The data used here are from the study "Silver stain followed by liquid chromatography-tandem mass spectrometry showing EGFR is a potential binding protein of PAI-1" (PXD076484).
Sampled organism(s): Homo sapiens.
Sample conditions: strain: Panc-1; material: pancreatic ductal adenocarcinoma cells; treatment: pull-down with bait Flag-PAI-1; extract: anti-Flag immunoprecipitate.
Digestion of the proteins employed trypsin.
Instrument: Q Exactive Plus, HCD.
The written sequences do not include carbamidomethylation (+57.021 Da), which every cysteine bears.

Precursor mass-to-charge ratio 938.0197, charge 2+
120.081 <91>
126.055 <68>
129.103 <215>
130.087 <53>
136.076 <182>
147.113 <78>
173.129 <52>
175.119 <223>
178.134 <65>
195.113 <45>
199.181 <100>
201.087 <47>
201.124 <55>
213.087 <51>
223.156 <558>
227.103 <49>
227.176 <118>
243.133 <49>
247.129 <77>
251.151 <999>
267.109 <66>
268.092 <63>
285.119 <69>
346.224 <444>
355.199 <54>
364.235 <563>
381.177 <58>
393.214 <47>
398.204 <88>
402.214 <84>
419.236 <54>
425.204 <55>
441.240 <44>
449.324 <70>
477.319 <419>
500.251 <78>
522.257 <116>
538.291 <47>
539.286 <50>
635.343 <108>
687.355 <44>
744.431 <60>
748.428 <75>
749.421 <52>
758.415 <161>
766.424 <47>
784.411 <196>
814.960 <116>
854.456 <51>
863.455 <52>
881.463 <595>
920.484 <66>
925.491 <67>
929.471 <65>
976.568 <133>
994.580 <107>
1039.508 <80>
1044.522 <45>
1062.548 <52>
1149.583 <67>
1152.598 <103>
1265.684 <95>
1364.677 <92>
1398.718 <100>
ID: HLILPEKYPPPTELLD, probability 99%
PTMs: none; Elemental formula: C89H139N19O25; Calculated monoisotopic mass: 1874.0190 Da; Bond coverage: 9 of 15; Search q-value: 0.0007; Termini: one end was not made by the enzyme; Residues the ladder does not order: H1-L2, P5-K7, P11-E13, L15-D16
Labelled peaks: imm(Y) 136.076; internal-PP 195.113; internal-LI-CO 199.181; a2 223.156; internal-PE 227.103; internal-LI 227.176; internal-EL 243.133; y2 247.129; b2 251.151; b3-H2O 346.224; internal-PEK 355.199; b3 364.235; internal-PPPT 393.214; internal-PPTE 425.204; a4 449.324; b4 477.319; internal-PPPTE 522.257; internal-PPTEL 538.291; internal-PPPTEL 635.343; y6 687.355; b13(2+) 758.415; y7 784.411; b14(2+) 814.960; y8-H2O 863.455; y8 881.463; b8-H2O 976.568; b8 994.580; y9 1044.522; y12 1398.718